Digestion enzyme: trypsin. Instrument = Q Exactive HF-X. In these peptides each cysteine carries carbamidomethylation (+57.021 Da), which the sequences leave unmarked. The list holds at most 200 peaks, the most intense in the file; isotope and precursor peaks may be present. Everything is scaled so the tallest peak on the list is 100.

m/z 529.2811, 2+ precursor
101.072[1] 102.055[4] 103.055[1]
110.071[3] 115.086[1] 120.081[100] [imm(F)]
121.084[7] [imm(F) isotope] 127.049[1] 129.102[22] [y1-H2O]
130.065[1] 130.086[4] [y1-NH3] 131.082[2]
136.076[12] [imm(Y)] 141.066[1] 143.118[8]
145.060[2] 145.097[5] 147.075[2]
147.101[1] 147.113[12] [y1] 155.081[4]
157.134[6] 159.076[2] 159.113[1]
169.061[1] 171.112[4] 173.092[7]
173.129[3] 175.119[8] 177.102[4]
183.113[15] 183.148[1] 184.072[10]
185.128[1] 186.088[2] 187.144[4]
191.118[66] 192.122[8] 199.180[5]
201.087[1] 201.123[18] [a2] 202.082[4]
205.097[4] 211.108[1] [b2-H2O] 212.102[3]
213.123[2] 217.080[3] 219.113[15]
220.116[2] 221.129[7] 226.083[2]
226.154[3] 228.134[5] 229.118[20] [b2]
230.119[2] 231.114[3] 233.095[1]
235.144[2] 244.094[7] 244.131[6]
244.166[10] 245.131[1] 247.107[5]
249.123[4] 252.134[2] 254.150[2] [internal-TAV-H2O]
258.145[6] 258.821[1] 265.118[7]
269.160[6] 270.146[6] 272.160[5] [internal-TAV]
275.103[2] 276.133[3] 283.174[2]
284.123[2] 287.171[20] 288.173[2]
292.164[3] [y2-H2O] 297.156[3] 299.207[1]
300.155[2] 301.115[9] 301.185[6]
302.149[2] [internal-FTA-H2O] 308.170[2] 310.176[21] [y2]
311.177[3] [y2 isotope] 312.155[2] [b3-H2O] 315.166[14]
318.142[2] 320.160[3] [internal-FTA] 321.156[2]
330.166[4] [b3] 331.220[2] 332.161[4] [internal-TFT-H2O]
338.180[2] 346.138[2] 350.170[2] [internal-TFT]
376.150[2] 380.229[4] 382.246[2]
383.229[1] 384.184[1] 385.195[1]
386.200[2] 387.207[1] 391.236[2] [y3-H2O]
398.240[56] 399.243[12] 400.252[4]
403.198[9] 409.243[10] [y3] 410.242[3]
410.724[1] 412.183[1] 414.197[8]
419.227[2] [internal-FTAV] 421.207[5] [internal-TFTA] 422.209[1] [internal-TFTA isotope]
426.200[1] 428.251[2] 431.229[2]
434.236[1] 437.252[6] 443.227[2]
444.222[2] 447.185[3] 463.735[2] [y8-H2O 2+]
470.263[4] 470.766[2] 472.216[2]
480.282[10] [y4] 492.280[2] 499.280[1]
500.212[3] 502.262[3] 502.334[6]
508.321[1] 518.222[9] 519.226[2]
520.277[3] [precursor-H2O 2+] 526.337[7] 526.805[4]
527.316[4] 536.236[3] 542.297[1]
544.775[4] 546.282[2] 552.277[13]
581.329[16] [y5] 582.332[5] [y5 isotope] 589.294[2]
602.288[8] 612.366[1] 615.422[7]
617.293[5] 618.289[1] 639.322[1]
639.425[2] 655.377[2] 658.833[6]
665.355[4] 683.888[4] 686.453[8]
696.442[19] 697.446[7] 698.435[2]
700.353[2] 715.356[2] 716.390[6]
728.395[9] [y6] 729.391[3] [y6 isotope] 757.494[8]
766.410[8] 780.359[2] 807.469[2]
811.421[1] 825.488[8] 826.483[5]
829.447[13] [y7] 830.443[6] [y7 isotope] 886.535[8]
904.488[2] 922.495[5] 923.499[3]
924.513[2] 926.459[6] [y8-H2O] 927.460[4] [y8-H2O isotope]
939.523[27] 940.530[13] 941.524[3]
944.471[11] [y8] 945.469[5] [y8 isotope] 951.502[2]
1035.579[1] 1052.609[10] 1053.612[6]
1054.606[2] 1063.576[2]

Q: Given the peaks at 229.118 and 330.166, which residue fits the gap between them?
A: gap=101.048; residue=threonine (T); residue mass=101.048

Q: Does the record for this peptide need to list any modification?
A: No, nothing to report.

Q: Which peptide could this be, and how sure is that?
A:
1. LDTFTAVYK (prob. 99%)

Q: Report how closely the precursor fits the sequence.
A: The error is -1.4 ppm relative to the theoretical m/z of 529.2819.

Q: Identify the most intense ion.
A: m/z 120.081 is imm(F): the immonium ion of phenylalanine.

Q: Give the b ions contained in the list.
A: b2 and b3.